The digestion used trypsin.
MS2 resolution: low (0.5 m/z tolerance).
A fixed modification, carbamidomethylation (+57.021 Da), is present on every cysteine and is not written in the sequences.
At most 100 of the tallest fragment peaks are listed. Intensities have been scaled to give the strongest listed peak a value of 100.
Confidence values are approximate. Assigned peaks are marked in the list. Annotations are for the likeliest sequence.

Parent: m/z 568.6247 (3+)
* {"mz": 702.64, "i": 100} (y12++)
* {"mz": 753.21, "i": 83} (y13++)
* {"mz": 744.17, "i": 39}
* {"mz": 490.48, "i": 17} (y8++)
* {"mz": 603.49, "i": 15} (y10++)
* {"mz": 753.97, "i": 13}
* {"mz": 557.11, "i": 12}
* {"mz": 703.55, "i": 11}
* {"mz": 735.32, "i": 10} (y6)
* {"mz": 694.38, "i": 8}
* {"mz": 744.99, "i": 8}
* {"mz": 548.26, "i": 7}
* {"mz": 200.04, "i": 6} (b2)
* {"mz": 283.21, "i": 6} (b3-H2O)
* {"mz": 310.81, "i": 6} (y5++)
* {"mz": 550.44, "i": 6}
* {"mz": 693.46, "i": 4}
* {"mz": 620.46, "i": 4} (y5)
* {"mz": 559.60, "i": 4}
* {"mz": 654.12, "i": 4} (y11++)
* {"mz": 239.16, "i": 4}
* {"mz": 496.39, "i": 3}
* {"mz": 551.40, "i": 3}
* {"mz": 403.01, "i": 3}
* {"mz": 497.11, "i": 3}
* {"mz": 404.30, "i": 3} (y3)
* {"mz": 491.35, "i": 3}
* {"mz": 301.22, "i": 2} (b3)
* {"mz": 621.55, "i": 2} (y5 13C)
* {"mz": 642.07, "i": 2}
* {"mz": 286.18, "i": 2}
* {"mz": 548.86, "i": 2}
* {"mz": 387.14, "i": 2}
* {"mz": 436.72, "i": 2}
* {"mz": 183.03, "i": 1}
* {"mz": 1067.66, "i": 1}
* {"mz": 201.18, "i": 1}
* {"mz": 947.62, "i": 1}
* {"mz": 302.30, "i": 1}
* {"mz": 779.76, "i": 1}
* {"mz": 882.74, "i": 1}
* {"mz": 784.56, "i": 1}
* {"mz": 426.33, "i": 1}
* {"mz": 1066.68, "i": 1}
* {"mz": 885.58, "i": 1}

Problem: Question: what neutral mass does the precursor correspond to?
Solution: First m/z − 1.00728, then × 3: 1702.852 Da.

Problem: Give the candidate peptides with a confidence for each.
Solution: AKTPTPEPFDSETRK - near certain, 99%

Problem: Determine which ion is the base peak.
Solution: The peak at m/z 702.64 belongs to y12++, i.e. the last 12 residues (PTPEPFDSETRK), charge 2+.